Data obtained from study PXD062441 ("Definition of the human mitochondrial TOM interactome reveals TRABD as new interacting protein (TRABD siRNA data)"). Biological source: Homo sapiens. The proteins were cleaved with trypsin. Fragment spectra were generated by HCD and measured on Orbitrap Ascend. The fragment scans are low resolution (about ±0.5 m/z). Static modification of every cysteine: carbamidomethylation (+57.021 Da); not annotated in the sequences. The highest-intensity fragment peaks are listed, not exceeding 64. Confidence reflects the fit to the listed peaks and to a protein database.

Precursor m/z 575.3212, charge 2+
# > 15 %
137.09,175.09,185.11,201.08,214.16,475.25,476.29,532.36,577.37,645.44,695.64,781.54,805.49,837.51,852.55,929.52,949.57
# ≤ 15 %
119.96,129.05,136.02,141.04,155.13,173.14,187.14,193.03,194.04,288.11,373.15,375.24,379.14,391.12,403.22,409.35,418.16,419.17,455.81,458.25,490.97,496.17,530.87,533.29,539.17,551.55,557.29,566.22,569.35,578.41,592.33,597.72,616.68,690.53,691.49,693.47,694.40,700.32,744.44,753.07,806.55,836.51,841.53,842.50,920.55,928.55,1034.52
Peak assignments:
475.25  y8^2
949.57  y8
645.44  y5
781.54  y6
532.36  y4
852.55  y7
201.08  b2
185.11  y1
173.14  a2
566.22  parent-H2O^2
533.29  y4+i
403.22  y3
530.87  y9-H2O^2
Possible sequences:
1. AEPAK[Label:13C(6)15N(2)]IEAFR[Label:13C(6)15N(4)] (firm, 99%)
PTMs: a heavy SILAC label on K5 and a heavy SILAC label on R10 | Formula: C39[13C]12H82N8[15N]6O15 | Mass error: -2.6 ppm | Protein: Phosphoglycerate kinase 1 (PGK1, P00558) | Residues: 142-151 | Measured neutral mass: 1148.628 Da | Residues the ladder does not order: A1-E2, A8-F9